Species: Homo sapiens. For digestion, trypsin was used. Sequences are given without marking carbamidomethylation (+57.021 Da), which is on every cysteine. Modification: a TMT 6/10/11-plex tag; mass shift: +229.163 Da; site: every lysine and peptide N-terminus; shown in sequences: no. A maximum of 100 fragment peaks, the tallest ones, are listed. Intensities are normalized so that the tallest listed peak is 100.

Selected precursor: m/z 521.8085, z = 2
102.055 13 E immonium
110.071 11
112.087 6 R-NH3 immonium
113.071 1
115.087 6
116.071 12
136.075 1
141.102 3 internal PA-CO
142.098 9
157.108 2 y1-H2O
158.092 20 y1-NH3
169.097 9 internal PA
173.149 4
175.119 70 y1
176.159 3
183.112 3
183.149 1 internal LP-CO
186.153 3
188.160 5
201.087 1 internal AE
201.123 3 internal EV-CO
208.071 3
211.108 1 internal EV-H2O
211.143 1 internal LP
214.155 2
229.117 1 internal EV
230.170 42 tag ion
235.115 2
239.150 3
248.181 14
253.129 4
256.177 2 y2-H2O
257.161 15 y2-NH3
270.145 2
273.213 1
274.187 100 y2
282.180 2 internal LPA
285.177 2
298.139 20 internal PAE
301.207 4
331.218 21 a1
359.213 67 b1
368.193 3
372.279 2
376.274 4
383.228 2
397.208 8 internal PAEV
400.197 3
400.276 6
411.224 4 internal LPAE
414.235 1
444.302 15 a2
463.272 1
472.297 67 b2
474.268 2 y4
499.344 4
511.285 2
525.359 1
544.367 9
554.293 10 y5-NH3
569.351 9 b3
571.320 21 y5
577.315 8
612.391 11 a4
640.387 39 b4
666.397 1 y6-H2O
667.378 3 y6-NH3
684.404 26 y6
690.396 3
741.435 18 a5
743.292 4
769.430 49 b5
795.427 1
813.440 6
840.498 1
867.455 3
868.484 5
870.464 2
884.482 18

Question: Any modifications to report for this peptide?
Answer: No, there is none to report.

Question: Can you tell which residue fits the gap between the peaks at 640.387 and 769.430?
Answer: Gap 129.043: glutamate (E), residue mass 129.043.

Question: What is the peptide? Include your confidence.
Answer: {"ELPAEVR": 0.99}

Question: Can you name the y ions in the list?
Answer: y1, y2, y4, y5 and y6.

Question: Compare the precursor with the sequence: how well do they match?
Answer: Compared with the calculated m/z (521.8084), the error amounts to +0.3 ppm.

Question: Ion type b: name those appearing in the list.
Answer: b1, b2, b3, b4 and b5.